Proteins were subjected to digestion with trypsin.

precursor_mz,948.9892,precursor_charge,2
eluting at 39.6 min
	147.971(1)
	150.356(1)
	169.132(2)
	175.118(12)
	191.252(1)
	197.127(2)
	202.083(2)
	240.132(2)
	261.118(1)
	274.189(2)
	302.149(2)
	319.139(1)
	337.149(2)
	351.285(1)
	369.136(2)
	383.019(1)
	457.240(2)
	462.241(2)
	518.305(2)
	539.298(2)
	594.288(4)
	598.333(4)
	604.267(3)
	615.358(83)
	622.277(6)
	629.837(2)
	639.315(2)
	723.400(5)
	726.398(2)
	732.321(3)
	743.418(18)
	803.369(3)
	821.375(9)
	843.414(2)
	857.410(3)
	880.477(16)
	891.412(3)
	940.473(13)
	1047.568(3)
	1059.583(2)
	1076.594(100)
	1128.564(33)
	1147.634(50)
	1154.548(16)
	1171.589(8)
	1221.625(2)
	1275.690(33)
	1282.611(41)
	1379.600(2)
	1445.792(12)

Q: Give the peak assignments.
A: int PV-CO (169.132), y1 (175.118), int PV (197.127), b3 (202.083), y2 (274.189), int PVHQ (462.241), y4 (518.305), a7 (594.288), y5-NH3 (598.333), b7-H2O (604.267), y5 (615.358), b7 (622.277), y11-NH3++ (629.837), y13++ (723.400), b8-H2O (732.321), y6 (743.418), b9-H2O (803.369), b9 (821.375), y7 (880.477), prec-NH3++ (940.473), y9 (1076.594), y10 (1147.634), b12 (1154.548), y11 (1275.690), b13 (1282.611), y13 (1445.792)

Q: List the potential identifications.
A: GGSYSGLQAPVHQPPFVR
Posterior probability: 99%

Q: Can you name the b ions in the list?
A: b3, b7, b9, b12 and b13.

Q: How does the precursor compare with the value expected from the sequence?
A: The theoretical value, m/z 948.9894, yields a relative error of -0.2 ppm.

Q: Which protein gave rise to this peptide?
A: Protein FLX-like 1 (FLXL1, Q93V84), residues 15 to 32 (shared; other genes: 3).